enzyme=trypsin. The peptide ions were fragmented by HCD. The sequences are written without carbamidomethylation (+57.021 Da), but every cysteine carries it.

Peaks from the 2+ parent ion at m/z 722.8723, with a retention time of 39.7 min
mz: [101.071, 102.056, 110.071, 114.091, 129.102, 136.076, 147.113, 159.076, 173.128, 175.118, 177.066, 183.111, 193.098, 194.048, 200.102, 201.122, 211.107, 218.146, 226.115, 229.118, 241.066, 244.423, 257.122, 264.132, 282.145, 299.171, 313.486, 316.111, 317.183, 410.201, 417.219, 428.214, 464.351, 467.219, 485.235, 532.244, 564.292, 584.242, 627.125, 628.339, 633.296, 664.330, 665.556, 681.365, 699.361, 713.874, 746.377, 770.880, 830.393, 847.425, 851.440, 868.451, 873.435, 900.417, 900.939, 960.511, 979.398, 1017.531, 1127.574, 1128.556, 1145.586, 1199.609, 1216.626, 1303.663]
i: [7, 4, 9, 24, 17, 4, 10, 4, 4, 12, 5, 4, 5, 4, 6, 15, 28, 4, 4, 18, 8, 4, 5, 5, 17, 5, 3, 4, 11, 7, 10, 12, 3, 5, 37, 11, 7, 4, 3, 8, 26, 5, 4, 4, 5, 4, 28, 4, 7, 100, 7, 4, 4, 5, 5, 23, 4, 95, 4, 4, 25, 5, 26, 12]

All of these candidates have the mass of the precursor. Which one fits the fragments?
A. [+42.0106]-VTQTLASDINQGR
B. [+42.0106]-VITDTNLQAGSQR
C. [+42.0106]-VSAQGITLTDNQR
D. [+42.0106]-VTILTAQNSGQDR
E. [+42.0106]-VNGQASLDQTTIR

C, sequence [+42.0106]-VSAQGITLTDNQR. b and y ion matches: 2 for A, 2 for B, 15 for C, 2 for D and 2 for E.

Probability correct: 99%
Fragment assignments: 847.425 (y(7)), 1017.531 (y(9)), 485.235 (b(5)), 746.377 (y(6)), 211.107 (b(2)-H2O), 633.296 (y(5)), 1216.626 (y(11)), 1145.586 (y(10)), 114.091 (a(1)), 960.511 (y(8)), 229.118 (b(2)), 282.145 (b(3)-H2O), 201.122 (a(2)), 175.118 (y(1)), 1303.663 (y(12)), 428.214 (b(4)), 532.244 (y(4)), 417.219 (y(3)), 830.393 (y(7)-NH3), 564.292 (y(10)-H2O++), 410.201 (b(4)-H2O), 101.071 (imm. Q), 200.102 (AQ internal), 1199.609 (y(11)-NH3), 257.122 (AQG internal), 299.171 (QGI internal), 467.219 (b(5)-H2O), 699.361 (b(7)), 159.076 (SA internal), 1128.556 (y(10)-NH3), 713.874 (precursor-H2O++), 1127.574 (y(10)-H2O)